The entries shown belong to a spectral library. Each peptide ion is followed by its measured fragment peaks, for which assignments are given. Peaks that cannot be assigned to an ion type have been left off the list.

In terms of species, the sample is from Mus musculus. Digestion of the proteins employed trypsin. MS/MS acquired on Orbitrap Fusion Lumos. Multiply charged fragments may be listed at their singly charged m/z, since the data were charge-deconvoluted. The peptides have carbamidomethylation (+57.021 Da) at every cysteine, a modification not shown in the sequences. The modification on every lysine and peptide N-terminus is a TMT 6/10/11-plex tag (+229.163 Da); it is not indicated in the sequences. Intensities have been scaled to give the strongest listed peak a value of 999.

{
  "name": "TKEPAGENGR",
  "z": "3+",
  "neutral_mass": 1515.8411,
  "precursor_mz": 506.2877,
  "ions": [[158.093, 53, "y1-NH3"], [175.119, 53, "y1"], [230.170, 136, "cleaved tag"], [329.157, 24, "y3-NH3"], [331.218, 32, "b1"], [346.184, 91, "y3"], [500.285, 35, "precursor-H2O+++"], [532.248, 56, "y5"], [603.285, 46, "y6"], [683.312, 38, "y7-NH3"], [700.339, 363, "y7"], [789.526, 129, "a3"], [817.521, 176, "b3"], [829.382, 46, "y8"], [957.616, 62, "a5"], [985.611, 70, "b5"], [1042.632, 94, "b6"], [1143.679, 96, "a7"], [1171.676, 141, "b7"], [1186.641, 52, "y9"], [1285.718, 69, "b8"], [1516.851, 999, "precursor"]]
}
Probability correct: 99%